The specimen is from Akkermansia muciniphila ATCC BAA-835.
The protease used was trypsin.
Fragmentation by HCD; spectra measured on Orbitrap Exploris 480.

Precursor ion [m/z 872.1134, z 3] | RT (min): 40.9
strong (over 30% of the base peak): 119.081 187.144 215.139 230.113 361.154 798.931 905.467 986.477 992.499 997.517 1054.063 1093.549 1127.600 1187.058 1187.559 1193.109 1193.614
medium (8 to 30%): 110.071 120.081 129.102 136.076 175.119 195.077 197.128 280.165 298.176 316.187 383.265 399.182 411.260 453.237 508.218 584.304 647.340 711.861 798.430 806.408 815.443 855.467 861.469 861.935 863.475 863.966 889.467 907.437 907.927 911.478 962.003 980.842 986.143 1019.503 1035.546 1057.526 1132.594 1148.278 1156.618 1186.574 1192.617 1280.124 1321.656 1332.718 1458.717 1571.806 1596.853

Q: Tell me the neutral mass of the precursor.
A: Taking the proton mass 1.00728 off the m/z and then multiplying by 3 gives 2613.318 Da.

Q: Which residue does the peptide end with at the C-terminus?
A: Arginine, R.

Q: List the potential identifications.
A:
#1 TQMFIATHLLHEVTSPQAFGMVR | confident

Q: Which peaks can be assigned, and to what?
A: 110.071 = immonium H, 120.081 = immonium F, 175.119 = y(1), 230.113 = b(2), 361.154 = b(3), 453.237 = y(8)^2, 508.218 = b(4), 647.340 = b(11)^2, 711.861 = b(12)^2, 905.467 = y(8), 911.478 = y(16)^2, 962.003 = y(17)^2, 992.499 = y(9), 997.517 = y(18)^2, 1054.063 = y(19)^2, 1093.549 = y(10), 1127.600 = y(20)^2, 1156.618 = b(10), 1192.617 = y(11), 1193.109 = y(21)^2, 1193.614 = y(21)^2+i, 1321.656 = y(12), 1458.717 = y(13), 1571.806 = y(14)

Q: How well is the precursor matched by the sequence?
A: Error -0.5 ppm vs. calculated m/z 872.1138.

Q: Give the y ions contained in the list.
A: y1, y8, y9, y10, y11, y12, y13, y14, y16, y17, y18, y19, y20 and y21.